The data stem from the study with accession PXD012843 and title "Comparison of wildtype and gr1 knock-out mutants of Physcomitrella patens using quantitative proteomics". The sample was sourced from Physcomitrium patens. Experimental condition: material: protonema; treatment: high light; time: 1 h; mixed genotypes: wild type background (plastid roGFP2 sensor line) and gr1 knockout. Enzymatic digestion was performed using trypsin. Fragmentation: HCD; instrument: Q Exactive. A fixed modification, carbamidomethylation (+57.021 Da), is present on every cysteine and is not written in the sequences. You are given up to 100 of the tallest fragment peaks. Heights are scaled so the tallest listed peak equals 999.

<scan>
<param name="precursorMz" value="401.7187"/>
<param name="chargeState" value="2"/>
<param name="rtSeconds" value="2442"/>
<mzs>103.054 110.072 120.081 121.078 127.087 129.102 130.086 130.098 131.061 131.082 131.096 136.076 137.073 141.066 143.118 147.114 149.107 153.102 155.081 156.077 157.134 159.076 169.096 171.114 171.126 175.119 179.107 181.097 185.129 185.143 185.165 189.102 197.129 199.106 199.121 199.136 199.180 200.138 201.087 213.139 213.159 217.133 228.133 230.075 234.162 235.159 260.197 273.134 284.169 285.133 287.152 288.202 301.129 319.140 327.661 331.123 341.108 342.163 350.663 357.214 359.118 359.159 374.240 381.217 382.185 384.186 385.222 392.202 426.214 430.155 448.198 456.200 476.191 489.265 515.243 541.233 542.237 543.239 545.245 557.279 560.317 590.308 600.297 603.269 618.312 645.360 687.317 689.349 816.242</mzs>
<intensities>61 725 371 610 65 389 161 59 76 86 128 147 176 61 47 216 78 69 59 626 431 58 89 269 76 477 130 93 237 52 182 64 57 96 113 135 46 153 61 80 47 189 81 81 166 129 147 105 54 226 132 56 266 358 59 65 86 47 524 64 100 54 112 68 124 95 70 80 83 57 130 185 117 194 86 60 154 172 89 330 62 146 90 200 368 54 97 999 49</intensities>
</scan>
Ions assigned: y1-H2O at 129.102, y1-NH3 at 130.086, y1 at 147.114, a2 at 157.134, b2 at 185.129, y2 at 260.197, internal-EDN-H2O at 341.108, y3-NH3 at 357.214, internal-EDN at 359.118, y3 at 374.240, internal-AEDN at 430.155, y4 at 489.265, a5 at 515.243, b5 at 543.239, y5-H2O at 600.297, y5 at 618.312, y6 at 689.349
Possible peptides: {"IAEDNLK": "99%"}
PTMs: none | Calculated monoisotopic mass: 801.4232 Da | Share of listed intensity explained: 27% | Measured neutral mass: 801.423 Da | Residues the ladder does not order: none